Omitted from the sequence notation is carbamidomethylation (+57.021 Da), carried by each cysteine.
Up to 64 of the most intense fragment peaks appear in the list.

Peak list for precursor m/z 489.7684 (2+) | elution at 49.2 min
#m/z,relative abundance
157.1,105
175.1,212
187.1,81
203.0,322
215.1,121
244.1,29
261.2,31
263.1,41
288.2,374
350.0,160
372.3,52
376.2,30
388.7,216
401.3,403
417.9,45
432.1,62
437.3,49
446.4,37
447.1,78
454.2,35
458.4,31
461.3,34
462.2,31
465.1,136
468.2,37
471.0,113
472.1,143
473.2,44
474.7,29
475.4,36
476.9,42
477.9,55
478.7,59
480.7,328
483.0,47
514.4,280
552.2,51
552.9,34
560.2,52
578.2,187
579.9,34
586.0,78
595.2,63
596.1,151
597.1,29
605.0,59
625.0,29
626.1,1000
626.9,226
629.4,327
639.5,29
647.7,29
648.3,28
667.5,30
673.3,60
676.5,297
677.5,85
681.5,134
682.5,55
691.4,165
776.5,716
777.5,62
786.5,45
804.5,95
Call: SDFDLLLR (prob. 0.99)
PTMs: none
Precursor error: +4.1 ppm
Matched intensity: 54%
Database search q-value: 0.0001
Protein's organism: Trypanosoma brucei
Observed mass: 977.522 Da
Order not fixed by the main ion series: S1-D2
Ions assigned:
157.1: y(1)-H2O
175.1: a(2) or y(1)
203.0: b(2)
288.2: y(2)
350.0: b(3)
388.7: y(6)++
401.3: y(3)
447.1: b(4)-H2O
465.1: b(4)
480.7: precursor-H2O++
514.4: y(4)
560.2: b(5)-H2O
578.2: b(5)
629.4: y(5)
673.3: b(6)-H2O
691.4: b(6)
776.5: y(6)
777.5: y(6) 13C
786.5: b(7)-H2O
804.5: b(7)

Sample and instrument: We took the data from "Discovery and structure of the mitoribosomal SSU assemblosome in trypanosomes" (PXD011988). In terms of species, the sample is from Trypanosoma brucei brucei TREU927. Reduction (TCEP), alkylation (iodoacetamide), Lys-C and trypsin digestion, Sep-Pak tC18 cleanup; LC-MS/MS on LTQ Orbitrap Elite, 120,000 resolution MS1, ion trap fragmentation. The sample: strain: TREU927; material: affinity-purified mitoribosomal small subunit assembly intermediate. Enzyme used for proteolysis: trypsin. Acquisition was done on LTQ Orbitrap Elite. The fragment scans are low resolution (about ±0.5 m/z).